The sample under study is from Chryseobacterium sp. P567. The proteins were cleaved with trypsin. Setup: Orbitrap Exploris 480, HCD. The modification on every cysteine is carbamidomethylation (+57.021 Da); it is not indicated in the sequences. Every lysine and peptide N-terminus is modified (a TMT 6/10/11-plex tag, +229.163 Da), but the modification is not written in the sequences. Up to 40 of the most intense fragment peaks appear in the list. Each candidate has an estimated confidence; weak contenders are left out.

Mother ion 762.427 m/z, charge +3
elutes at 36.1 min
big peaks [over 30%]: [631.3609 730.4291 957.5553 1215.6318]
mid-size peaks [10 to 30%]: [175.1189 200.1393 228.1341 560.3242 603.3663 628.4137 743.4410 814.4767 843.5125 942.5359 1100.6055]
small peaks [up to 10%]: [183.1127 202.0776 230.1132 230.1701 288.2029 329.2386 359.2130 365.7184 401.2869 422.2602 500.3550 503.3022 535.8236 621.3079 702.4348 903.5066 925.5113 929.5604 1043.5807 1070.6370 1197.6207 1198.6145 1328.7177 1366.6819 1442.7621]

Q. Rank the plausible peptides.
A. VSSGAVLNIN[Deamidated]GTQADQVILR [confident, 99%]

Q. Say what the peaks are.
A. [(175.1189, "y1"), (200.1393, "int LN-CO"), (228.1341, "int LN"), (230.1132, "int TQ"), (230.1701, "intact tag"), (288.2029, "y2"), (329.2386, "b1"), (401.2869, "y3"), (500.3550, "y4"), (503.3022, "b3"), (560.3242, "b4"), (603.3663, "a5"), (628.4137, "y5"), (631.3609, "b5"), (702.4348, "a6"), (730.4291, "b6"), (743.4410, "y6"), (814.4767, "y7"), (843.5125, "b7"), (925.5113, "y8-NH3"), (929.5604, "a8"), (942.5359, "y8"), (957.5553, "b8"), (1043.5807, "y9"), (1070.6370, "b9"), (1100.6055, "y10"), (1197.6207, "y11-H2O"), (1198.6145, "y11-NH3"), (1215.6318, "y11"), (1328.7177, "y12"), (1442.7621, "y13")]

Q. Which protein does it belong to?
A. Right-handed parallel beta-helix repeat-containing protein (EU348_01505, A0A411DHS1, Chryseobacterium indologenes), residues 203 to 222.

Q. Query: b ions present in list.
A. b1, b3, b4, b5, b6, b7, b8 and b9.